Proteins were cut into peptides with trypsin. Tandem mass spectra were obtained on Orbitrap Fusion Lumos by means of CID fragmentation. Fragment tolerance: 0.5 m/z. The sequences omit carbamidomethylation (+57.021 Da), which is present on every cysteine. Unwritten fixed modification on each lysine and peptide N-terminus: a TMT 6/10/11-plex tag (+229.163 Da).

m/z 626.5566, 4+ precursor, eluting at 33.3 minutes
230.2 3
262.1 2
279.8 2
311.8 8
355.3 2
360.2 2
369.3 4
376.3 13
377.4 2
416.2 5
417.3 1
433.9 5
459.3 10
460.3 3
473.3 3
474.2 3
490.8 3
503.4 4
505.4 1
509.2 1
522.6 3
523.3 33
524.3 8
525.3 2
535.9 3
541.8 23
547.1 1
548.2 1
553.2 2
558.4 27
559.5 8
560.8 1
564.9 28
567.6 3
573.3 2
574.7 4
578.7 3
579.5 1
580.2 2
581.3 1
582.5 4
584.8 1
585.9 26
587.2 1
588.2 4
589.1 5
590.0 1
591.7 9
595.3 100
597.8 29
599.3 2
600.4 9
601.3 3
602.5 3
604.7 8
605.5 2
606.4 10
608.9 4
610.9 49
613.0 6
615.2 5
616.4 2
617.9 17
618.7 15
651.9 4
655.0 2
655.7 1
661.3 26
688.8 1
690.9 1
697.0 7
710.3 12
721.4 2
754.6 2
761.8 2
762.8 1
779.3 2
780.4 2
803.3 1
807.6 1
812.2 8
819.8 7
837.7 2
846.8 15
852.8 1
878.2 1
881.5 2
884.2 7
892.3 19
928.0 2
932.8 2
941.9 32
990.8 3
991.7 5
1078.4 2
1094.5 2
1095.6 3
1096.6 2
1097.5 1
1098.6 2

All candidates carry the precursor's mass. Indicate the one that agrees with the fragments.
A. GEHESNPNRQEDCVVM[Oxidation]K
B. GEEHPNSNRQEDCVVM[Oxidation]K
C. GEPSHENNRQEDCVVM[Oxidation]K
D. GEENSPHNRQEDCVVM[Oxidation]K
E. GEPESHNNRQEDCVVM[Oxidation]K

C. Matched b and y ion counts: 26 for A, 25 for B, 29 for C, 25 for D and 26 for E.

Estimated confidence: high
Peak identities: 595.3 (b13^3+) | 523.3 (y2) | 941.9 (b14^2+) | 661.3 (b15^3+) | 541.8 (b12^3+) | 892.3 (b13^2+) | 376.3 (y1) | 710.3 (b16^3+) | 600.4 (b4) | 524.3 (y2 isotope) | 311.8 (y3^2+) | 884.2 (y12^2+) | 416.2 (b2) | 601.3 (b4 isotope) | 881.5 (y5) | 754.6 (b11^2+) | 1094.5 (b8) | 377.4 (y1 isotope) | 417.3 (b2 isotope)